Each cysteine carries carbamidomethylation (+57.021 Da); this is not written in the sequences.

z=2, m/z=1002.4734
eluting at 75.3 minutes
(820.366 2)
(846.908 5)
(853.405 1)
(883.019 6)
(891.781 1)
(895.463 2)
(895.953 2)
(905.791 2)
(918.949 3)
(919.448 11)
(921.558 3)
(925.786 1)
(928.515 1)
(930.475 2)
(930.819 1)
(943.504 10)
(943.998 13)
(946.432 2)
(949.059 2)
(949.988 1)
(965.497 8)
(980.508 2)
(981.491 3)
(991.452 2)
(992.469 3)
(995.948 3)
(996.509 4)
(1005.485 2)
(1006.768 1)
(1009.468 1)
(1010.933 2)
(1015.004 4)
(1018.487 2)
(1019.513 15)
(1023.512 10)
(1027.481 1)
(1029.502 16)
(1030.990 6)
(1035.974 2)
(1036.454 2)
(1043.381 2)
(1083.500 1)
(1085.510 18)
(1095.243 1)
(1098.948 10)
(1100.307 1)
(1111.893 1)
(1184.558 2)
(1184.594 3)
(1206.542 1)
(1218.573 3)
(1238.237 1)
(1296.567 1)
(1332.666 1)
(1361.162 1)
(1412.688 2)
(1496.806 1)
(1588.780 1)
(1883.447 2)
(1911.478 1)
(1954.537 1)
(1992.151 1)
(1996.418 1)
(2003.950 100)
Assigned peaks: none
Peptide: unknown

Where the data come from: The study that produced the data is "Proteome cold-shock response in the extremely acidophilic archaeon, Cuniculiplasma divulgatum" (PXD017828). Sampled organism(s): Cuniculiplasma divulgatum. Cells bead-beaten in ammonium bicarbonate with protease inhibitors; RapiGest denaturation, DTT/iodoacetamide, overnight trypsin digestion; glycophosphorylase B standard spiked; nanoACQUITY UPLC with SYNAPT G2-Si label-free quantification. The sample: strain: S5 (JCM 30642T); material: cells; medium: modified DSMZ medium 88. The protease used was trypsin.